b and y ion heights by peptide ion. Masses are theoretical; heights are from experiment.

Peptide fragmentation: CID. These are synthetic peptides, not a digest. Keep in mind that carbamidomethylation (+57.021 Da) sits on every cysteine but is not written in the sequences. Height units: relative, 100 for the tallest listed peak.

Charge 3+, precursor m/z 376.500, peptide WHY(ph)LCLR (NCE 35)
144.605  1.0 (y2 2+)
175.119  18.0 (y1)
224.620  17.0 (y3 2+)
281.163  8.0 (y4 2+)
284.091  4.0 (b3 2+)
288.203  94.0 (y2)
324.146  8.0 (b2)
340.633  33.0 (b4 2+)
402.677  5.0 (y5 2+)
420.649  13.0 (b5 2+)
448.234  100.0 (y3)
471.207  76.0 (y6 2+)
477.191  3.0 (b6 2+)
561.318  4.0 (y4)
567.175  14.0 (b3)
680.259  12.0 (b4)
804.347  1.0 (y5)
840.290  1.0 (b5)

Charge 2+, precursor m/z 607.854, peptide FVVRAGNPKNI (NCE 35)
246.145  6.0 (y2)
247.144  7.0 (b2)
357.201  2.0 (y7 2+)
374.240  1.0 (y3)
421.238  5.0 (b8 2+)
435.251  2.0 (y8 2+)
471.293  26.0 (y4)
484.785  16.0 (y9 2+)
485.285  36.0 (b9 2+)
502.314  5.0 (b4)
534.320  7.0 (y10 2+)
542.307  88.0 (b10 2+)
573.351  6.0 (b5)
585.336  51.0 (y5)
630.372  6.0 (b6)
642.357  2.0 (y6)
713.394  3.0 (y7)
744.415  100.0 (b7)
841.468  2.0 (b8)
869.495  4.0 (y8)
968.564  7.0 (y9)
969.563  43.0 (b9)

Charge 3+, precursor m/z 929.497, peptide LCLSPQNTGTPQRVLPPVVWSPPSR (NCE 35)
274.122  3.0 (b2)
387.206  2.0 (b3)
456.257  6.0 (y4)
474.238  4.0 (b4)
512.782  1.0 (y9 2+)
543.289  4.0 (y5)
561.309  44.0 (y10 2+)
699.349  1.0 (b6)
727.364  2.0 (b13 2+)
729.368  7.0 (y6)
745.436  4.0 (y13 2+)
776.899  12.0 (b14 2+)
809.465  1.0 (y14 2+)
813.392  2.0 (b7)
828.436  7.0 (y7)
833.441  42.0 (b15 2+)
857.991  29.0 (y15 2+)
881.967  6.0 (b16 2+)
908.515  11.0 (y16 2+)
914.440  5.0 (b8)
937.026  1.0 (y17 2+)
971.461  1.0 (b9)
980.028  3.0 (b18 2+)
987.550  9.0 (y18 2+)
1024.557  7.0 (y9)
1029.562  4.0 (b19 2+)
1044.571  6.0 (y19 2+)
1072.509  5.0 (b10)
1108.600  3.0 (y20 2+)
1121.610  74.0 (y10)
1122.602  45.0 (b20 2+)
1157.127  100.0 (y21 2+)
1166.118  5.0 (b21 2+)
1169.562  1.0 (b11)
1200.643  54.0 (y22 2+)
1214.644  1.0 (b22 2+)
1234.694  5.0 (y11)
1257.185  47.0 (y23 2+)
1297.620  2.0 (b12)
1333.763  1.0 (y12)
1552.790  1.0 (b14)
1665.874  10.0 (b15)

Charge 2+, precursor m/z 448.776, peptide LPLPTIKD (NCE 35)
211.144  38.0 (b2)
262.140  7.0 (y2)
287.166  5.0 (y5 2+)
324.228  21.0 (b3)
343.708  19.0 (y6 2+)
375.224  2.0 (y3)
382.257  4.0 (b7 2+)
392.234  100.0 (y7 2+)
421.281  5.0 (b4)
476.271  4.0 (y4)
522.329  4.0 (b5)
573.324  93.0 (y5)
635.413  17.0 (b6)
686.408  35.0 (y6)
763.508  4.0 (b7)
783.461  28.0 (y7)